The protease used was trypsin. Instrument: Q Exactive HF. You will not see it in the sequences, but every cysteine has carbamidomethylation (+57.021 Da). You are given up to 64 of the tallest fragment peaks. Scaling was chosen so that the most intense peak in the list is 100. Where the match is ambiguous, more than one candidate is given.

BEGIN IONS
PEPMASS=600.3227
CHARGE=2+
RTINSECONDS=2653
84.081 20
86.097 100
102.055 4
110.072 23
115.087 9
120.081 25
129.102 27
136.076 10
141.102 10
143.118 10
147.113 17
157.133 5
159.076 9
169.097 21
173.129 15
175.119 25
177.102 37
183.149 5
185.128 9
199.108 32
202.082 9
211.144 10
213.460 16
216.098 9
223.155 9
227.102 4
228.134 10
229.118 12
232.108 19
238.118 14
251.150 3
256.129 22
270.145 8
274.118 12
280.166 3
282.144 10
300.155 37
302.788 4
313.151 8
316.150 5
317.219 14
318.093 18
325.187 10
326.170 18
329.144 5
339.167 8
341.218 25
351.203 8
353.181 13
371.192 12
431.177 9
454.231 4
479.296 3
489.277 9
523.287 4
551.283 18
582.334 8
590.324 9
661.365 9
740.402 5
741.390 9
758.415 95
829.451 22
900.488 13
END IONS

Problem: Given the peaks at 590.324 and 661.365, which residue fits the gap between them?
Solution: With a residue mass of 71.037, alanine (A) matches the gap of 71.041.

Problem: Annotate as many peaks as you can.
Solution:
- 175.119: y1 +R
- 489.277: y4 +SIN
- 590.324: y5 +T
- 661.365: y6 +A
- 758.415: y7 +P
- 829.451: y8 +A
- 900.488: y9 +A
- 300.155: b3 +ADL
- 371.192: b4 +A
- 740.402: y7-H2O
- 741.390: y7-NH3
- 282.144: b3-H2O
- 353.181: b4-H2O
- 159.076: a2
- 270.145: PAT internal
- 86.097: imm(L/I)

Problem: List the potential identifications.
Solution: ADLAAPATSINR
Assignment confidence: 99%

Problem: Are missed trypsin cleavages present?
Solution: None present.

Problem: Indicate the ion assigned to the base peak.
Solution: At m/z 86.097 the ion is imm(L/I), which denotes the immonium ion of leucine or isoleucine.

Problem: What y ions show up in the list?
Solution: y1, y4, y5, y6, y7, y8 and y9.

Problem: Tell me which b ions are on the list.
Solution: b3 and b4.